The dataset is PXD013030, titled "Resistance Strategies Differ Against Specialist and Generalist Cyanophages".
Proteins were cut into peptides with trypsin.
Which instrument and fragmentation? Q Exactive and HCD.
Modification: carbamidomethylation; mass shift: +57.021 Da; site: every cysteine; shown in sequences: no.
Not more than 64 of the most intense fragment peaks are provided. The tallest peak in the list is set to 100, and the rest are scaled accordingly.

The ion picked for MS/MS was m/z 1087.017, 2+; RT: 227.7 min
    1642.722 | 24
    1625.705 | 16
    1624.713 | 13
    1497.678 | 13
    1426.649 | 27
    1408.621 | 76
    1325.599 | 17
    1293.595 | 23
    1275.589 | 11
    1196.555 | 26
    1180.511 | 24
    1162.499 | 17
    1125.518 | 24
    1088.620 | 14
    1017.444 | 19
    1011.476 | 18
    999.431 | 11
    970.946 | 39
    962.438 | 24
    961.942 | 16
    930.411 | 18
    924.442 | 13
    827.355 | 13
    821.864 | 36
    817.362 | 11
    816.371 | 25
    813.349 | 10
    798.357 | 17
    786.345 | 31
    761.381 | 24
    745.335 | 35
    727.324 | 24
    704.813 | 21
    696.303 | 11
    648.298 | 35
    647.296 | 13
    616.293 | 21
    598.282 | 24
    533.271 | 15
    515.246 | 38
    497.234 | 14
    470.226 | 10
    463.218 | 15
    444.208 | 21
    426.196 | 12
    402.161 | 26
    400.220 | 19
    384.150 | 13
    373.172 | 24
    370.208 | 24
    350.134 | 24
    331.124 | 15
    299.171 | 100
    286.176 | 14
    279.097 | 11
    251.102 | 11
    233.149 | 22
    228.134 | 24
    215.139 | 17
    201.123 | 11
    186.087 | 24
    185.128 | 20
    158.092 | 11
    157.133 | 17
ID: LSGDAATEANSYIDYAINALT - 99%
PTMs: none; Molecular formula: C94H145N23O36; Monoisotopic mass: 2172.0223 Da; Matched intensity: 66%; Backbone bonds with an ion: 14 of 20; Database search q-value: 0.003; Neutral mass: 2172.019 Da; Specificity: one end was not made by the enzyme
Peaks accounted for: 157.133 (internal AI-CO), 158.092 (internal AN-CO), 185.128 (internal AI), 186.087 (internal AN), 201.123 (b2), 215.139 (y2-H2O), 228.134 (internal IN), 233.149 (y2), 251.102 (internal SY), 279.097 (internal DY), 286.176 (y3-H2O), 299.171 (internal AIN), 331.124 (internal SGDA), 350.134 (internal DYA), 370.208 (internal AINA), 373.172 (b4), 400.220 (y4-H2O), 402.161 (internal EANS), 426.196 (b5-H2O), 444.208 (b5), 463.218 (internal IDYA), 497.234 (b6-H2O), 515.246 (b6), 598.282 (b7-H2O), 616.293 (b7), 727.324 (b8-H2O), 745.335 (b8), 798.357 (b9-H2O), 816.371 (b9), 930.411 (b10), 999.431 (b11-H2O), 1017.444 (b11), 1162.499 (b12-H2O), 1180.511 (b12), 1275.589 (b13-H2O), 1293.595 (b13), 1408.621 (b14), 1624.713 (b16-H2O), 1625.705 (b16-NH3), 1642.722 (b16)